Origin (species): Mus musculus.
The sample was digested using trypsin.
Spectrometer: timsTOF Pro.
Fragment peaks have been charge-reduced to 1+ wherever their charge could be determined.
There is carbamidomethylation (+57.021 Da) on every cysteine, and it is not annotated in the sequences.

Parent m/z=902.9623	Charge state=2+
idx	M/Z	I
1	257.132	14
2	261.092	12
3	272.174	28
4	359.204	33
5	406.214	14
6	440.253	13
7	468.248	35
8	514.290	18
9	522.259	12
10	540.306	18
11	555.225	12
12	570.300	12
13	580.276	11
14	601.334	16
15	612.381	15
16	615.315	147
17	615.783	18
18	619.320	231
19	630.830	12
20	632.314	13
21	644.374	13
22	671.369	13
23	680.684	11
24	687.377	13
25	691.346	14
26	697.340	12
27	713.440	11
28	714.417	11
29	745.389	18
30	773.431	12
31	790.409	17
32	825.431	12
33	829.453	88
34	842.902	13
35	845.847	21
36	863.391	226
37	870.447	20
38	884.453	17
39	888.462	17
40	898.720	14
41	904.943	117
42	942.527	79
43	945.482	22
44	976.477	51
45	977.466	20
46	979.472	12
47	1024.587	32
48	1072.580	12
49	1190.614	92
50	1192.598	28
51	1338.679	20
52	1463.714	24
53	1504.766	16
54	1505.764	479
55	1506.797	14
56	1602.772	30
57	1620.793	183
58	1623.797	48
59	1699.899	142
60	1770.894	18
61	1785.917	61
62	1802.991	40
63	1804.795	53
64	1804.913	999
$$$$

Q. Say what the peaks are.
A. [(272.174, "y2 +PR"), (359.204, "y3 +S"), (619.320, "y5 +PY"), (863.391, "y7 +ED"), (976.477, "y8 +I"), (1190.614, "y9 +K[+86.0368]"), (1505.764, "y12 +PAF"), (1620.793, "y13 +D"), (468.248, "b5"), (615.315, "b6 +F"), (829.453, "b7 +K[+86.0368]"), (942.527, "b8 +I"), (1602.772, "y13-H2O"), (440.253, "a5"), (1804.913, "parent")]

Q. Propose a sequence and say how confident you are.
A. ALDPAFK[+86.0368]IEDPYSPR [90%]

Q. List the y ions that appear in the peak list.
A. y2, y3, y5, y7, y8, y9, y12 and y13.

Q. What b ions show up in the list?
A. b5, b6, b7 and b8.